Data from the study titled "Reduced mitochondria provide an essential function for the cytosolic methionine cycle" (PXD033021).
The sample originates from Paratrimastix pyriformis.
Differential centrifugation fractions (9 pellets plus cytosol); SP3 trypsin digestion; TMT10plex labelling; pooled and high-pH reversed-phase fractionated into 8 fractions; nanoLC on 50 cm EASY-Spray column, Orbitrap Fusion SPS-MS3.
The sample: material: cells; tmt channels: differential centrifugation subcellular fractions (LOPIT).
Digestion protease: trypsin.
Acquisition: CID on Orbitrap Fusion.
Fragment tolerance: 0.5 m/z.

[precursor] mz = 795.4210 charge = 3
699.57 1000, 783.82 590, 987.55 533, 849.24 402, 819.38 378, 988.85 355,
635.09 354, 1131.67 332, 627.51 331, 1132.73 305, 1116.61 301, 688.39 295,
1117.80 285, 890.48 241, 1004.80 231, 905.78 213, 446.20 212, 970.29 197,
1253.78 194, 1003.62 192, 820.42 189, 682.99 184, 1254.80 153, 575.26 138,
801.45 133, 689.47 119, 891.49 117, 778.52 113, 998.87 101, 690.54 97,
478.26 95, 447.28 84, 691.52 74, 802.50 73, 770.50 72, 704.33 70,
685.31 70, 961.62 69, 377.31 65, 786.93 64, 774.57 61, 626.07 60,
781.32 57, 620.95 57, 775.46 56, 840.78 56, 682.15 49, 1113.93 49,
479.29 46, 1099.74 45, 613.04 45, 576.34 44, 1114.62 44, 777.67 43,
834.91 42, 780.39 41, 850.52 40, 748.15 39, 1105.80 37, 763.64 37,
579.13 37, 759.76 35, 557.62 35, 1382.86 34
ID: [+229.1629]-FTPEDALQHEWILEGITR
Conf.: firm
Other candidates: none found
Modified residues: a TMT 6/10/11-plex tag on the N-terminus
Theoretical neutral mass: 2383.2375 Da
Matched intensity: 68%
Bond coverage: 14 of 17
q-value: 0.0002
Source protein: dual-specificity kinase (PAPYR_503, A0ABQ8UVN9)
Location: 456-473
Taxon: Paratrimastix pyriformis
Measured neutral mass: 2383.241 Da
Order not fixed by the main ion series: P3-E4, L13-E14, I16-T17
Matched peaks:
699.57 1000 b10^2, 783.82 590 ?, 987.55 533 y8, 849.24 402 b12^2, 819.38 378 b5, 988.85 355 ?,
635.09 354 b9^2, 1131.67 332 b8, 627.51 331 y10^2, 1132.73 305 ?, 1116.61 301 y9, 688.39 295 y6,
1117.80 285 ?, 890.48 241 b6, 1004.80 231 y17^2, 905.78 213 y15^2 or b13^2, 446.20 212 y4, 970.29 197 b14^2,
1253.78 194 y10, 1003.62 192 b7, 820.42 189 b5+i, 682.99 184 ?, 1254.80 153 y10+i, 575.26 138 y5 or b3,
801.45 133 y7, 689.47 119 y6+i, 891.49 117 b6+i, 778.52 113 ?, 998.87 101 b15^2, 690.54 97 ?,
478.26 95 b2, 447.28 84 y4+i, 691.52 74 ?, 802.50 73 y7+i, 770.50 72 ?, 704.33 70 b4,
685.31 70 ?, 961.62 69 ?, 377.31 65 b1, 786.93 64 ?, 774.57 61 ?, 626.07 60 ?,
781.32 57 ?, 620.95 57 ?, 775.46 56 ?, 840.78 56 ?, 682.15 49 ?, 1113.93 49 ?,
479.29 46 ?, 1099.74 45 ?, 613.04 45 ?, 576.34 44 ?, 1114.62 44 b8-NH3, 777.67 43 ?,
834.91 42 ?, 780.39 41 ?, 850.52 40 ?, 748.15 39 y12^2, 1105.80 37 b17^2, 763.64 37 ?,
579.13 37 ?, 759.76 35 ?, 557.62 35 ?, 1382.86 34 ?